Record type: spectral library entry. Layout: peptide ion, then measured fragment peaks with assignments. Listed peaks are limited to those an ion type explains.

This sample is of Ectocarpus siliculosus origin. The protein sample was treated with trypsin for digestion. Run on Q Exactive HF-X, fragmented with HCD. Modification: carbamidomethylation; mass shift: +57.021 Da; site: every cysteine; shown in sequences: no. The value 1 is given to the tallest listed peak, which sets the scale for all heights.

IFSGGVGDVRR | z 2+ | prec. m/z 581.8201
[86.097,1.000] L/I immonium
[112.088,0.131] R-NH3 immonium
[120.081,0.631] F immonium
[175.119,0.828] y1
[233.165,0.876] a2
[261.160,0.368] b2
[430.288,0.412] y3
[451.745,0.433] y9++
[525.279,0.558] y10++
[572.819,0.271] parent-H2O++
[585.314,0.119] y5-NH3
[602.338,0.117] y5
[733.347,0.109] b8
[815.444,0.112] y8
[884.471,0.121] y9-H2O
[885.454,0.335] y9-NH3
[902.485,0.321] y9
[988.528,0.107] b10
[1032.524,0.109] y10-NH3
Probability: 0.99